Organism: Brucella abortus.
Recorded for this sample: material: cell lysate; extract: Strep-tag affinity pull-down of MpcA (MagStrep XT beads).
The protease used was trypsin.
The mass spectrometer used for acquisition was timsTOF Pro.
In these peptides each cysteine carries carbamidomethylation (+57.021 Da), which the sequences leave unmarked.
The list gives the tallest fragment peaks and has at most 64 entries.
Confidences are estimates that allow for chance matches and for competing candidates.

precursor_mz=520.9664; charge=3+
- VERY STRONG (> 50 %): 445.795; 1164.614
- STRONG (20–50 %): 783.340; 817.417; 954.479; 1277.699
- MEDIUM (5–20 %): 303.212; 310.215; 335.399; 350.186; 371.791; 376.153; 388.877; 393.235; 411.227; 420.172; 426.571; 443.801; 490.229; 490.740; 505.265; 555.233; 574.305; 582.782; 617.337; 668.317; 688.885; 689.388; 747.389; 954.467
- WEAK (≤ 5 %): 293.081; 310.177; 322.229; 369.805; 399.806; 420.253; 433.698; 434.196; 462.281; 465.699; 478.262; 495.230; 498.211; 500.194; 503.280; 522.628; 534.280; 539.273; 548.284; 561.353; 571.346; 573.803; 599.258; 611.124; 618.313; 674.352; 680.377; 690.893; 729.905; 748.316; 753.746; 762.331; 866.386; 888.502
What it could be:
  ALVLPIHAEGAGEKR, confident
Mods: none; Calculated mass: 1559.8784 Da; Error: -0.6 ppm; Matched intensity: 45%; Bond coverage: 8 of 14; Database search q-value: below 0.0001; Source protein: 6-phosphogluconolactonase (pgl, Q578Q8); Location: 160-174; Species: Brucella abortus; Order not shown by the fragments: A1-L2, A8-E9, G10-E13, K14-R15
Annotation: 303.212 y2, 310.215 VLP internal, 426.571 y12 3+, 534.280 y10 2+, 548.284 PIHAE internal, 573.803 y11-H2O 2+, 617.337 y6, 680.377 y13-NH3 2+, 688.885 y13 2+, 689.388 y13 2+ iso1, 817.417 y8, 954.479 y9, 1164.614 y11, 1277.699 y12